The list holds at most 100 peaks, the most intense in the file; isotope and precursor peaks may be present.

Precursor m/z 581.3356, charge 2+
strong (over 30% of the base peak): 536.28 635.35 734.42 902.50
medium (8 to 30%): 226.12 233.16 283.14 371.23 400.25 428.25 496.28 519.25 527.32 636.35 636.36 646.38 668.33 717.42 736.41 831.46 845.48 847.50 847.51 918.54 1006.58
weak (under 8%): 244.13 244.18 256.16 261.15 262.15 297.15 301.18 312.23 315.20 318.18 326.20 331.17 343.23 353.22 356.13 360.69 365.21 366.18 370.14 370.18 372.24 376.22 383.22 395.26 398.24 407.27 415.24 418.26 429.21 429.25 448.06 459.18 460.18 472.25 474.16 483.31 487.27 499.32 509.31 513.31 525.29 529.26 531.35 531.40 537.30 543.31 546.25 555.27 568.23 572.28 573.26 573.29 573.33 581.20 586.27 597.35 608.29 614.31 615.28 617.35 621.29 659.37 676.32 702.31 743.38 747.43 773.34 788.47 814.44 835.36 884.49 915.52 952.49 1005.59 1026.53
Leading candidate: GVSALVVPYTR, probability 0.99
Chemical formula: C53H88N14O15 | Calculated mass: 1160.6554 Da | Explained intensity: 36% | Bond coverage: 5 of 10 | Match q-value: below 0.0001 | Measured neutral mass: 1160.657 Da | Residues the ladder does not order: G1-S3, P8-R11
Fragment ions: b3-H2O 226.12; b3 244.13; b4-H2O 297.15; int LVV 312.23; y5^2 318.18; int VSAL 371.23; int VSAL iso1 372.24; a5 400.25; b5 428.25; b5 iso1 429.25; a6 499.32; b6-H2O 509.31; y4-NH3 519.25; b6 527.32; y4 536.28; y5-H2O 617.35; y5 635.35; y6 734.42; y7 847.50; y8 918.54
Looks chimeric with: FIANADSILAK, 2+, precursor 581.83. Ions: y5 531.35; y6 646.38; y8 831.46; y9 902.50

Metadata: The specimen is from Caulobacter vibrioides NA1000. The sample: strain: NA1000; material: whole cells. For digestion, trypsin was used. Instrument used: timsTOF Pro.